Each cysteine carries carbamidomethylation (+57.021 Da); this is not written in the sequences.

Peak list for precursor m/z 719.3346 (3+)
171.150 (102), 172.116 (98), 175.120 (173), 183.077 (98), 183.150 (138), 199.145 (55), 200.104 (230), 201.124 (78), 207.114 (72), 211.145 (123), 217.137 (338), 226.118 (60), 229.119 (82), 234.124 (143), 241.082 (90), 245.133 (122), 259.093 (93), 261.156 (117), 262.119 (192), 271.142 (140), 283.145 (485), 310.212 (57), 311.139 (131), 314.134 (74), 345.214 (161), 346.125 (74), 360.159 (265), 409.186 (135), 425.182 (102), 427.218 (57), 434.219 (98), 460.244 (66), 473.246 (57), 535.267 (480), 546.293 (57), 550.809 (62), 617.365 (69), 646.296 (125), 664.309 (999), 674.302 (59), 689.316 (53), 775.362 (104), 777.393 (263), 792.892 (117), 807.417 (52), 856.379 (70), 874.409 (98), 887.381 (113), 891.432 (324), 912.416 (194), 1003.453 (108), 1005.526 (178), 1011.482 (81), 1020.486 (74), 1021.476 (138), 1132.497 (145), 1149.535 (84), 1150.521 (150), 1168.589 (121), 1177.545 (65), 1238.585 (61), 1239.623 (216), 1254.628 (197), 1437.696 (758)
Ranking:
1. YFNFFPSELVHNDEGVNK [0.90]
PTMs: none; Calculated mass: 2155.0011 Da; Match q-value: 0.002; Precursor neutral mass: 2154.982 Da
Matched peaks: y2 (261.156), int. GVN (271.142), a2 (283.145), b2 (311.139), int. PSE (314.134), int. FNF (409.186), b3 (425.182), int. PSEL (427.218), y5 (546.293), y7 (775.362), y14 2+ (792.892), y8 (912.416), y9 (1011.482), y13 (1437.696)

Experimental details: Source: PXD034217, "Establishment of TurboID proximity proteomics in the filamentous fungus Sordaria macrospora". Source organism: Sordaria macrospora. Conditions of this sample: material: mycelium; medium: Sordaria Westergaard's medium with 50 nM biotin and 40 mg/L arginine; time: 4 days growth; treatment: biotin boost 10 µM, 30 min; extract: biotin affinity purification (Strep-Tactin). For digestion, trypsin was used. The instrument used was Q Exactive HF. Charge deconvolution was applied to those fragments whose charge was readable.